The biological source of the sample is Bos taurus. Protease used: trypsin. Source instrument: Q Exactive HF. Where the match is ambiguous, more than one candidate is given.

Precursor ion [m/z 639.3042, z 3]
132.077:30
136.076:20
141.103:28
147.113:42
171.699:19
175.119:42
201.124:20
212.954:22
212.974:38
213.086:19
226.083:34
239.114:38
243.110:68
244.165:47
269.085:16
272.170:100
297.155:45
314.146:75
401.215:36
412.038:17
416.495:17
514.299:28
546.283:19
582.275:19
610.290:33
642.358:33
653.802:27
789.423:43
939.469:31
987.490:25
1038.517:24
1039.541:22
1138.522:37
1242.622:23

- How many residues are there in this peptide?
  The peptide has 17 residues.

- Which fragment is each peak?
  175.119: y1
272.170: y2
401.215: y3
514.299: y4
642.358: y5
789.423: y6
1138.522: y9
653.802: y11^2
243.110: b2
314.146: b3
610.290: b6
987.490: y8-64
226.083: b2-17
297.155: int. QAP

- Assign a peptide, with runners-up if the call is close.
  {"NQAPAQPASDM[Oxidation]FQLEPR": 0.99}

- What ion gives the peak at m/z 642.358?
  For m/z 642.358, the assignment is y5: the last 5 residues (QLEPR), charge 1+.